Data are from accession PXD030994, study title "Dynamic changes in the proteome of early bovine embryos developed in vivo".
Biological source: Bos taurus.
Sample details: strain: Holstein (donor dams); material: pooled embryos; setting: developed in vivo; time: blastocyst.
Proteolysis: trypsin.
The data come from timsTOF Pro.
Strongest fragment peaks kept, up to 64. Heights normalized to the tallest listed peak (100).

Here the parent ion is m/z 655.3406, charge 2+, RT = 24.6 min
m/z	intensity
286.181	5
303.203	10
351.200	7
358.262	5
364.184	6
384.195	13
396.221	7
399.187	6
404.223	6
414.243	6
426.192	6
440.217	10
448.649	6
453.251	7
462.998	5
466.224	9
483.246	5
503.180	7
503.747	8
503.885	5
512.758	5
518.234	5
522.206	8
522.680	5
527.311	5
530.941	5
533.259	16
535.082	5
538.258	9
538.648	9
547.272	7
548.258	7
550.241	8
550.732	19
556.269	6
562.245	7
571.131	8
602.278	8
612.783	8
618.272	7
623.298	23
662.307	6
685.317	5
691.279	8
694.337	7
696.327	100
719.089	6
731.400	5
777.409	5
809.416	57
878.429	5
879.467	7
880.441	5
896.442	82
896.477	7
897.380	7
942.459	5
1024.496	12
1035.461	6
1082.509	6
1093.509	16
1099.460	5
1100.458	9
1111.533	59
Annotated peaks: y3 +QTR = 404.223; y4 +E = 533.259; y5 +Y = 696.327; y6 +L = 809.416; y7 +S = 896.442; y8 +Q = 1024.496; y8++ = 512.758; y9 +S = 1111.533; y9++ = 556.269; b3 +VVS = 286.181; b7 = 777.409; y7-H2O = 878.429; y7-NH3++ = 440.217; y8-H2O++ = 503.747; y9-H2O = 1093.509; y9-H2O++ = 547.272; b4-H2O = 396.221; b5-H2O = 483.246; SLY internal = 364.184
ID: VVSQSLYEQTR, 99%
PTMs: none
Monoisotopic mass: 1308.6674 Da
Bonds covered: 7 of 10
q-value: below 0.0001
From protein: Desmoglein 2 (DSG2, A0AAA9RYG1)
Protein positions: 1015-1025
Organism: Bos taurus
Neutral mass: 1308.667 Da
Residues the ladder does not order: Q9-R11